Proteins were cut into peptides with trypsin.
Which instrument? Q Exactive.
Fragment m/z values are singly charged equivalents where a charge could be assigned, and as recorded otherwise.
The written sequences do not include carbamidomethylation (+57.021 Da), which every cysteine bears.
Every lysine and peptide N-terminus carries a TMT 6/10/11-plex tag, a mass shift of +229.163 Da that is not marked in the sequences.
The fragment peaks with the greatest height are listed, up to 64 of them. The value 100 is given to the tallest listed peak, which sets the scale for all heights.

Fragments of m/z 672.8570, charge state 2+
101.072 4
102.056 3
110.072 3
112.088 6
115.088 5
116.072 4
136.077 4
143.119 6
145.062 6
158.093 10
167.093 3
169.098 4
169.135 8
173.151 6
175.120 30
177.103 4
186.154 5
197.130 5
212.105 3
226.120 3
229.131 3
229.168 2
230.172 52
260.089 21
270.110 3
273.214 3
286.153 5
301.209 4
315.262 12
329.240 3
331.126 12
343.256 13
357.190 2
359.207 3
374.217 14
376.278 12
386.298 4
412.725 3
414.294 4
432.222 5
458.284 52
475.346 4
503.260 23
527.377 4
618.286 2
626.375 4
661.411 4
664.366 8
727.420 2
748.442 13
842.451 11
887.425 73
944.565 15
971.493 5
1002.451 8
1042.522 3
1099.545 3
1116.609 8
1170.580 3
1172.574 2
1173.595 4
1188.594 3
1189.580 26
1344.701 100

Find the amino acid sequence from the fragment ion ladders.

The precursor, m/z 672.8570 with charge state 2+, has neutral mass 1343.699 Da.

y ladder, starting at 19.018 for water plus a proton, read from the C-terminus:
y1 175.120: +156.102 = R
y 374.217: +199.097 = tentatively A + Q, order unknown
y 503.260: +129.043 = E
y 618.286: +115.026 = D
y 887.425: +269.139 = a stretch of undetermined residues
y 1002.451: +115.026 = D
Whole peptide (MH+) minus the last y ion: 342.26 = L/I with the terminal +229.16

b series, read from the N-terminus, beginning at a proton (1.007):
b1 343.256: +342.249 = L/I with the terminal +229.16
b2 458.284: +115.028 = D
b4 626.375: +168.091 = tentatively A + P, order unknown
b5 727.420: +101.045 = T
b6 842.451: +115.031 = D
b7 971.493: +129.042 = E
b8 1042.522: +71.029 = A
b9 1099.545: +57.023 = G
b10 1170.580: +71.035 = A
From the last b ion to the whole peptide (MH+ - H2O): 156.12 = R

So far the sequence reads LD[gap 168.091]TDEAGAR, with masses in place of the unread parts. Mass does not tell L from I, so L stands for either.

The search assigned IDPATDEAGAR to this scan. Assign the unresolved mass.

PA weighs 168.090, for the gap of 168.091.
The whole peptide comes to 1343.688 Da, against 1343.699 measured.

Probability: 90%
Peak labels: 175.120 y1 | 374.217 y4 | 503.260 y5 | 618.286 y6 | 887.425 y9 | 1002.451 y10 | 343.256 b1 | 458.284 b2 | 626.375 b4 | 727.420 b5 | 842.451 b6 | 971.493 b7 | 1042.522 b8 | 1099.545 b9 | 1170.580 b10 | 158.093 y1-17 | 229.131 y2-17 | 286.153 y3-17 | 357.190 y4-17 | 315.262 a1 | 1344.701 prec | 169.098 internal PA | 102.056 Imm-E | 112.088 Imm-R-17 | 230.172 intact tag